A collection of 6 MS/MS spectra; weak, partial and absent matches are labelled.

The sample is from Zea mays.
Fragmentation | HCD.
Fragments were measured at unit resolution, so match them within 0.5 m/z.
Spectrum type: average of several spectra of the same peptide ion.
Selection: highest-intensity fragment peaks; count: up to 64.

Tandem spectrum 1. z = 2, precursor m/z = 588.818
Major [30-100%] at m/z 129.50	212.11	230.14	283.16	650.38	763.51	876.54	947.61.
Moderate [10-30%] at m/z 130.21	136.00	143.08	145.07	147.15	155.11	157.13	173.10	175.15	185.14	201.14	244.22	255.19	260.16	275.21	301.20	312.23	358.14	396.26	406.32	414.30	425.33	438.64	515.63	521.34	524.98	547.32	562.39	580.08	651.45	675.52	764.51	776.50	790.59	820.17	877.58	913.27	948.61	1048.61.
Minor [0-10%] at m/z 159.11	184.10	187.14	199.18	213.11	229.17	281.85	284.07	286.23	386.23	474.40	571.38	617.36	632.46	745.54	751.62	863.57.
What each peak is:
y1: 147.15
b3-H2O: 212.11
b3: 230.14
y2: 275.21
b4-H2O: 283.16
b4: 301.20
b5-H2O: 396.26
y3: 406.32
b5: 414.30
y8++: 474.40
y4: 521.34
y9++: 524.98
p-H2O++: 580.08
y5: 650.38
y5 iso1: 651.45
y6: 763.51
y6 iso1: 764.51
y7: 876.54
y7 iso1: 877.58
y8: 947.61
y8 iso1: 948.61
y9: 1048.61
Suggested sequence: GATAILEDMKK
How sure: very high
Calculated mass: 1175.6220 Da; Matched intensity: 52%; Bond coverage: 9 of 10

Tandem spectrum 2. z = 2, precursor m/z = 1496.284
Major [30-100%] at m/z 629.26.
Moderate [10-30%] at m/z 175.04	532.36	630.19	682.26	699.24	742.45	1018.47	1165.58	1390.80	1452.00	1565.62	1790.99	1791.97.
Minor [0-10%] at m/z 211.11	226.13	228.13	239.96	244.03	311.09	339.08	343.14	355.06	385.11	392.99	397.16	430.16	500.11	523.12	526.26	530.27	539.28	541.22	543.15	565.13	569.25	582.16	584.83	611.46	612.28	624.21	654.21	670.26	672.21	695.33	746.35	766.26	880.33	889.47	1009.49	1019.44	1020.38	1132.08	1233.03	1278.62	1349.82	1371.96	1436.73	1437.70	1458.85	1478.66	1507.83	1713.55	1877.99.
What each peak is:
y1: 175.04
b3-H2O: 226.13
b3: 244.03
b4: 343.14
y4: 532.36
b6-NH3: 569.25
y5-H2O: 611.46
y5-NH3: 612.28
y5: 629.26
y5 iso1: 630.19
b7-NH3: 682.26
b7: 699.24
y6: 742.45
y7: 889.47
y8: 1018.47
y8 iso1: 1019.44
y9: 1165.58
y10: 1278.62
y11: 1349.82
y12: 1436.73
y12 iso1: 1437.70
y26-H2O++: 1458.85
y13: 1507.83
y15: 1790.99
y16: 1877.99
Suggested sequence: GVSVENISSQLSPWASALFEFLPPFIR
How sure: very high
Calculated mass: 2990.5542 Da; Matched intensity: 53%; Bond coverage: 16 of 26

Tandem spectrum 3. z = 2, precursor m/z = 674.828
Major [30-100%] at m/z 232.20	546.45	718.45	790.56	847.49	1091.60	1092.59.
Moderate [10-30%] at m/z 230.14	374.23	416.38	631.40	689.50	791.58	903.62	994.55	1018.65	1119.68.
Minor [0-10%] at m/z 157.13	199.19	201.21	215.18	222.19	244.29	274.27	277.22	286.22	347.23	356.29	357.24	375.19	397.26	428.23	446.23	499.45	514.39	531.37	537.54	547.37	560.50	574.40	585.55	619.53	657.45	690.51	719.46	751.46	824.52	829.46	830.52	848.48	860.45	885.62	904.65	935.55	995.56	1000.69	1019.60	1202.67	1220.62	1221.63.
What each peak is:
y1-H2O: 157.13
y2-NH3: 215.18
a2: 230.14
y2: 232.20
y3: 347.23
y10++: 546.45
y5: 574.40
b5 or y6: 631.40
y7: 718.45
y7 iso1: 719.46
y8-H2O: 829.46
y8: 847.49
y8 iso1: 848.48
y9: 994.55
y9 iso1: 995.56
y10: 1091.60
y10 iso1: 1092.59
y11-H2O: 1202.67
y11: 1220.62
y11 iso1: 1221.63
Suggested sequence: KEPFESGNIDGR
How sure: very high
Calculated mass: 1347.6419 Da; Matched intensity: 62%; Bond coverage: 8 of 11

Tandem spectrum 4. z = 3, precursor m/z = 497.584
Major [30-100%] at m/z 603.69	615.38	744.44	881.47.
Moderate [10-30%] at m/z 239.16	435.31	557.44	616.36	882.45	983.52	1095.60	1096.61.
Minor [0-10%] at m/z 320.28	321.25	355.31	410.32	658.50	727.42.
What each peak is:
y2-H2O: 320.28
y2-NH3: 321.25
y3-NH3: 435.31
y4: 615.38
y4 iso1: 616.36
y5-NH3: 727.42
y5: 744.44
y6: 881.47
y6 iso1: 882.45
y8: 1095.60
y8 iso1: 1096.61
Suggested sequence: GPIQLTHEYNYR
How sure: high
Calculated mass: 1489.7314 Da; Matched intensity: 62%; Bond coverage: 4 of 11

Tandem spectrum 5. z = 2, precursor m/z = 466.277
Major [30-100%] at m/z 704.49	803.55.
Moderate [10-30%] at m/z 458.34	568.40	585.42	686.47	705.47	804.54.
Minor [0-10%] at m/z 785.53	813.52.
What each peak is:
b5-NH3: 568.40
b5: 585.42
y6-H2O: 686.47
y6: 704.49
y6 iso1: 705.47
b7: 785.53
y7: 803.55
y7 iso1: 804.54
Suggested sequence: KVEVEVTK
How sure: very high
Calculated mass: 930.5386 Da; Matched intensity: 90%; Bond coverage: 4 of 7

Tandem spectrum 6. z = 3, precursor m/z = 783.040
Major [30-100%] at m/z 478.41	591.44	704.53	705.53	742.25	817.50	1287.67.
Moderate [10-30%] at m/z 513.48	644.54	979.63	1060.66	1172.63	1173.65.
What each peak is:
b4: 478.41
y8-H2O++: 513.48
b5: 591.44
y10++: 644.54
b6: 704.53
b6 iso1: 705.53
b9: 1060.66
y9: 1172.63
y10: 1287.67
Suggested sequence: ILNHLINNQN[Deamidated]EYC[Carbamidomethyl]M[Oxidation]EVTPK
How sure: low
Alternative assignments: ILNHLINN[Deamidated]QNEYC[Carbamidomethyl]M[Oxidation]EVTPK (very low); ILNHLIN[Deamidated]NQNEYC[Carbamidomethyl]M[Oxidation]EVTPK (very low); ILNHLINNQ[Deamidated]NEYC[Carbamidomethyl]M[Oxidation]EVTPK (very low)
The doubt is over which residue is modified.